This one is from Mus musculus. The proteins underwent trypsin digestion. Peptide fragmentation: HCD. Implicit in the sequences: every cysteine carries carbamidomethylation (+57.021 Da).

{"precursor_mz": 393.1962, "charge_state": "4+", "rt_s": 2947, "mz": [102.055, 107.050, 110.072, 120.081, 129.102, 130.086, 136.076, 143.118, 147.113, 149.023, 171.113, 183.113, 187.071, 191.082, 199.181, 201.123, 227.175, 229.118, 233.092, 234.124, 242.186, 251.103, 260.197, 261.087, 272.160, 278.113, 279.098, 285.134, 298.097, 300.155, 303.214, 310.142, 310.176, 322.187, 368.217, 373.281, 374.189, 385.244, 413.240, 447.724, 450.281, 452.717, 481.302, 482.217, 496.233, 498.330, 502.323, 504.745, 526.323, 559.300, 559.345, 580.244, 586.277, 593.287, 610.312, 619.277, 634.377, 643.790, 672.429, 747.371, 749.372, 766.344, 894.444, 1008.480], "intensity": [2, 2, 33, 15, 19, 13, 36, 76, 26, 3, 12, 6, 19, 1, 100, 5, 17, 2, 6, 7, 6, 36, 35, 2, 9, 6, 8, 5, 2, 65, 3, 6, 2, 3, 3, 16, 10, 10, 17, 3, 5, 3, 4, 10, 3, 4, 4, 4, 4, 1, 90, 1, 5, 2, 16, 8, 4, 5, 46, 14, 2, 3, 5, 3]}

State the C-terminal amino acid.
That is lysine (K).

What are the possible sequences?
GLIDYNFHCFRK
Match confidence: very strong

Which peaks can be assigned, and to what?
- a2, 143.118
- imm. Y, 136.076
- imm. H, 110.072
- y1, 147.113
- y1-H2O, 129.102
- y4, 610.312
- imm. F, 120.081
- y5, 747.371
- y1-NH3, 130.086
- b2, 171.113
- y5++, 374.189
- y6, 894.444
- y3, 450.281
- y8++, 586.277
- y9++, 643.790
- y7++, 504.745
- y6++, 447.724
- y7-NH3++, 496.233
- y2, 303.214
- y7, 1008.480
- y4-NH3, 593.287

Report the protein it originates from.
Ras-related GTP-binding protein C (Rragc, Q99K70), residues 349 to 360; number of other genes with the same peptide: 1.